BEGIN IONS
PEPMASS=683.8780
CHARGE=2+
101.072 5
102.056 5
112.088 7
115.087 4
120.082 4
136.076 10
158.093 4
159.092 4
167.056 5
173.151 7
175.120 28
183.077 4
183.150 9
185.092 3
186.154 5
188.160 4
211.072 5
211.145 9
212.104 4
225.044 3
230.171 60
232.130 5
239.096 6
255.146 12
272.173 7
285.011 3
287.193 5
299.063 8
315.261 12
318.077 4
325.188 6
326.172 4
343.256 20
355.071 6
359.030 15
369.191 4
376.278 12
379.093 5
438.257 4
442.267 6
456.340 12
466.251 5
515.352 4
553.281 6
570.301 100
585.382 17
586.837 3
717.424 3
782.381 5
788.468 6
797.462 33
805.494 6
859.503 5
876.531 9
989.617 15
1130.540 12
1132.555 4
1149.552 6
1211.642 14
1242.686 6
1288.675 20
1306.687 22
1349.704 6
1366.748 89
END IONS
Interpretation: [TMT6plex]-LIEPDPSNPR, probability 0.99
PTMs: a TMT 6/10/11-plex tag on the N-terminus
Chemical formula: C57[13C]4H100N15[15N]O19
Theoretical neutral mass: 1365.7455 Da
Backbone bonds with an ion: 6 of 9
Taxon: Cupriavidus necator
Precursor neutral mass: 1365.741 Da
Marked peaks: y1 at 175.120, y2 at 272.173, y5 at 570.301, y7 at 782.381, b1 at 343.256, b2 at 456.340, b3 at 585.382, b5 at 797.462, y1-NH3 at 158.093, y2-NH3 at 255.146, y3-NH3 at 369.191, a1 at 315.261, precursor at 1366.748, imm E at 102.056, imm R-NH3 at 112.088, intact tag at 230.171

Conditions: Sampled organism(s): Cupriavidus necator H16. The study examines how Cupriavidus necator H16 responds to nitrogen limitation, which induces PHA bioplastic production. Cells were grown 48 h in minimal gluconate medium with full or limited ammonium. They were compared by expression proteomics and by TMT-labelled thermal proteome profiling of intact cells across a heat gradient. Sample conditions: strain: H16; material: cells. The proteins underwent trypsin digestion. Note that the instrument was Q Exactive. The peak lists were processed by MaxQuant, which moves fragments of known charge to their 1+ m/z.